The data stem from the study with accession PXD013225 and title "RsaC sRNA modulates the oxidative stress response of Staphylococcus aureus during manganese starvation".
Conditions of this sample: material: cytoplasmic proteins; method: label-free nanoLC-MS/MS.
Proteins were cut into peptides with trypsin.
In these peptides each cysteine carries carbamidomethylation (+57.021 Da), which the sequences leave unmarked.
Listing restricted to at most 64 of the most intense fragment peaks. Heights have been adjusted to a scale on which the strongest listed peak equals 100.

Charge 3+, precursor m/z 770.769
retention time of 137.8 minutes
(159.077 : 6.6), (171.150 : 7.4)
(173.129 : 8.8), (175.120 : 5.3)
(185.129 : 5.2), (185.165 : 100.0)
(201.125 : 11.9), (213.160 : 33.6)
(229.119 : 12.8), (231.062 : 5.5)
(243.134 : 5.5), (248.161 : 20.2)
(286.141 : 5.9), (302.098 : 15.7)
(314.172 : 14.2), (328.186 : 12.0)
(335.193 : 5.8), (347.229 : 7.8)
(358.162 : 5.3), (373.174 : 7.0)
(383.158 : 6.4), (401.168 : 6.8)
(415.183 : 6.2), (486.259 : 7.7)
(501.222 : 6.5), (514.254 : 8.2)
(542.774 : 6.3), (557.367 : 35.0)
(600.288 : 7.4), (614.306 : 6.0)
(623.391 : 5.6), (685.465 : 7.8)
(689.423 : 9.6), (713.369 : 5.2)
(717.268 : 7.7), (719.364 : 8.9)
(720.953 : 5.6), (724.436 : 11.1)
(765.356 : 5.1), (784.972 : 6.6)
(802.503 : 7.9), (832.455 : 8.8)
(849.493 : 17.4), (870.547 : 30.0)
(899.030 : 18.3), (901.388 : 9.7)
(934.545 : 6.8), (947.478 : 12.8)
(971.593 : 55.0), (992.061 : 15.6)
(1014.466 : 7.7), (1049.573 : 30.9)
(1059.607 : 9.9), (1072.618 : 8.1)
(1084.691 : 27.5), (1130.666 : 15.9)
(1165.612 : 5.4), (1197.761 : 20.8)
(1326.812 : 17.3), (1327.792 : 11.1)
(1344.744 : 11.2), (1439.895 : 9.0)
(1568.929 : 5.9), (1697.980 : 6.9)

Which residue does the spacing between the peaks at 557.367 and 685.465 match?
The step is 128.098; lysine (K) has residue mass 128.095 and matches it.

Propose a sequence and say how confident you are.
VLDN(deam)AVEELELITGQKPLVTK [99%]

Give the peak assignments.
ion	m/z
internal TG	159.08
internal VT-CO	173.13
a_2	185.17
internal VT	201.13
b_2	213.16
internal LD	229.12
internal DN(deam)	231.06
internal EL	243.13
y_2	248.16
internal N(deam)AV	286.14
internal DN(deam)A	302.10
b_3	328.19
y_3	347.23
internal VEE	358.16
internal DN(deam)AV	401.17
internal LDN(deam)A	415.18
a_5	486.26
internal EELE	501.22
b_5	514.25
y_5	557.37
y_6	685.47
y_14^2	784.97
y_15^2	849.49
y_8	870.55
y_16^2	899.03
y_17^2	934.55
y_9	971.59
y_18^2	992.06
y_19^2	1049.57
y_10	1084.69
y_11	1197.76
y_12	1326.81
y_13	1439.90
y_14	1568.93
y_15	1697.98